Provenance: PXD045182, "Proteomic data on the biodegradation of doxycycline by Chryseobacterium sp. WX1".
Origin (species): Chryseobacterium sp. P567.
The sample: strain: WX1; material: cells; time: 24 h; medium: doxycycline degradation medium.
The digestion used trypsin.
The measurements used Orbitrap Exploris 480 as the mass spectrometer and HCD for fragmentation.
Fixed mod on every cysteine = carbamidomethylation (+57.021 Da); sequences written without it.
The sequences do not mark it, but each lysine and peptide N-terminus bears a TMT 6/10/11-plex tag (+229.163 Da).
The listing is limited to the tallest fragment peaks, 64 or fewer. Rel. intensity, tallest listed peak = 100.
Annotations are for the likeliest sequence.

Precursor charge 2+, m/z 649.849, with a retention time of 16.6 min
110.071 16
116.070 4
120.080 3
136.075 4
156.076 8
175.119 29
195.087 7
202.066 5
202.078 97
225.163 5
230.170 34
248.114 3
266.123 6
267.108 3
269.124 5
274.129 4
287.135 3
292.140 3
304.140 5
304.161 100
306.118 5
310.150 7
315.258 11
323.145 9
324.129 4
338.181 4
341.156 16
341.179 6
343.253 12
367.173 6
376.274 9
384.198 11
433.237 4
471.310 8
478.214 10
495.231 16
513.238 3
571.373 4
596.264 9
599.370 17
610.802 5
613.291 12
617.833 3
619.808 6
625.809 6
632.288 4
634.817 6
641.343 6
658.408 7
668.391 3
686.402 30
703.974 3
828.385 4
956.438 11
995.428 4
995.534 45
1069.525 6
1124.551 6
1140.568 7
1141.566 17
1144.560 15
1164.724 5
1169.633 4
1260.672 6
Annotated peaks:
mz,ion
175.119,y1
304.161,y2
613.291,y5
828.385,y7
956.438,y8
343.253,b1
471.310,b2
599.370,b3
686.402,b4
995.534,b7
287.135,y2-NH3
596.264,y5-NH3
668.391,b4-H2O
315.258,a1
571.373,a3
658.408,a4
641.343,precursor-NH3²⁺
230.170,whole tag
Proposed peptides:
- LQQSPPDER	probable
Calculated monoisotopic mass: 1297.6829 Da
Matched intensity: 47%
Bond coverage: 6 of 8
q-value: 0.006
Precursor neutral mass: 1297.683 Da
Order not shown by the fragments: P5-D7